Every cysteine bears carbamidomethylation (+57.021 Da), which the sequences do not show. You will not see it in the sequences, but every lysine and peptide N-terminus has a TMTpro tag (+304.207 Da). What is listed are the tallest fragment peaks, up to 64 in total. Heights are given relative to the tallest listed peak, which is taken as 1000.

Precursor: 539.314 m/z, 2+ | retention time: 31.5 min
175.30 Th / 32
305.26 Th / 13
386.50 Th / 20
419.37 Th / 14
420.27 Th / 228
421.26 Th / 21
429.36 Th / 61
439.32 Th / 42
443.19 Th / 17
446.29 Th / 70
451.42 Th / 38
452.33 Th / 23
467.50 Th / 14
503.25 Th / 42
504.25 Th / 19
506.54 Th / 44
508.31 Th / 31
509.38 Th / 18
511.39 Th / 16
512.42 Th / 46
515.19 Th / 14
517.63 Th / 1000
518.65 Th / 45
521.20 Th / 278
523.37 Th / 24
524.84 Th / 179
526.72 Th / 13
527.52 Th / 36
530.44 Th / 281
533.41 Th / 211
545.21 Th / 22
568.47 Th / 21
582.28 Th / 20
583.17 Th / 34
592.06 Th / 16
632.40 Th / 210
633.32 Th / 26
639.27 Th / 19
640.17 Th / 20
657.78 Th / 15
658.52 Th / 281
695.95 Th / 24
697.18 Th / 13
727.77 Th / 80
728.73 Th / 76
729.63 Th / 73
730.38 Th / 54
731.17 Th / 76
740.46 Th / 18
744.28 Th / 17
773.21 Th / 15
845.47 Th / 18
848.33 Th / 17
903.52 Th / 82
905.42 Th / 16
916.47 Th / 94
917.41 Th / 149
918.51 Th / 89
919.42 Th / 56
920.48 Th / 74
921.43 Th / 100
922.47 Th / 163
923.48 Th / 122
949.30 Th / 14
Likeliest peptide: DLVPSSR
Match probability: 0.45
Other contenders: DIVPSSR - 0.45
What each peak is, assuming the first:
- 530.44: parent-H2O++
- 658.52: y6
- 420.27: b1
- 533.41: b2
- 632.40: b3
- 903.52: b6
- 446.29: y4
- 175.30: y1
- 633.32: b3 M+1
- 421.26: b1 M+1

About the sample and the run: The biological source of the sample is Homo sapiens. Experimental condition: material: cultured cells; health: pancreatic ductal adenocarcinoma (KRAS mutant); extract: total peptides (global proteome); multiplexed conditions: SCH772984 1 uM vs vehicle (DMSO), 1 h and 24 h; fraction: 16. Digested with trypsin. Setup: Orbitrap Fusion Lumos, CID. The fragment scans are low resolution (about ±0.5 m/z).